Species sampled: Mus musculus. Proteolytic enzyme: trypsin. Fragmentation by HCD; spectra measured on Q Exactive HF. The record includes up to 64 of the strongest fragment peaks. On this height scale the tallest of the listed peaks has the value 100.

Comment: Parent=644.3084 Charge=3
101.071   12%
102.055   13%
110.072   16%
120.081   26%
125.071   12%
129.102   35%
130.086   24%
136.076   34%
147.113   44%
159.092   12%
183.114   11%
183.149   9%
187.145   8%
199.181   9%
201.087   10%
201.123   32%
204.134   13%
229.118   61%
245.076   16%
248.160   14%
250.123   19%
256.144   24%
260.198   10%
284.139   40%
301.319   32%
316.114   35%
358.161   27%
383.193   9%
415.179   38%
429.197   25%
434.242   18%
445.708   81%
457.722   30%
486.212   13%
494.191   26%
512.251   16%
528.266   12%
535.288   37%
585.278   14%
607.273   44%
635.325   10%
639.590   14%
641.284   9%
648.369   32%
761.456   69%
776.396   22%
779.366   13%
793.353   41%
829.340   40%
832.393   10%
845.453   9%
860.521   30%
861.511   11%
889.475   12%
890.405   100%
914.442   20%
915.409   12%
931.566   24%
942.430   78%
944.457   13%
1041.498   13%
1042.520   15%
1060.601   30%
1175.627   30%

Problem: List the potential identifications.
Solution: YQGHVEDLVPWIDECK - 90%

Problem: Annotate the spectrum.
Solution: 147.113 -> y1 +K, 250.123 -> y2 +C, 494.191 -> y4 +DE, 607.273 -> y5 +I, 793.353 -> y6 +W, 890.405 -> y7 +P, 445.708 -> y7++, 486.212 -> b4, 585.278 -> b5 +V, 829.340 -> b7 +ED, 415.179 -> b7++, 942.430 -> b8 +L, 1041.498 -> b9 +V, 129.102 -> y1-H2O, 130.086 -> y1-NH3, 284.139 -> b5-H2O++, 512.251 -> b9-H2O++, 832.393 -> b14-H2O++, 245.076 -> internal-ED, 101.071 -> immonium Q, 102.055 -> immonium E, 110.072 -> immonium H, 136.076 -> immonium Y, 159.092 -> immonium W
Another precursor seems to contribute: IDEAVLITWTK, 2+, precursor 644.86. Ions: 229.118 -> b2, 248.160 -> y2, 358.161 -> b3, 429.197 -> b4, 434.242 -> y3, 528.266 -> b5, 535.288 -> y4, 648.369 -> y5, 761.456 -> y6, 860.521 -> y7, 931.566 -> y8, 1060.601 -> y9, 1175.627 -> y10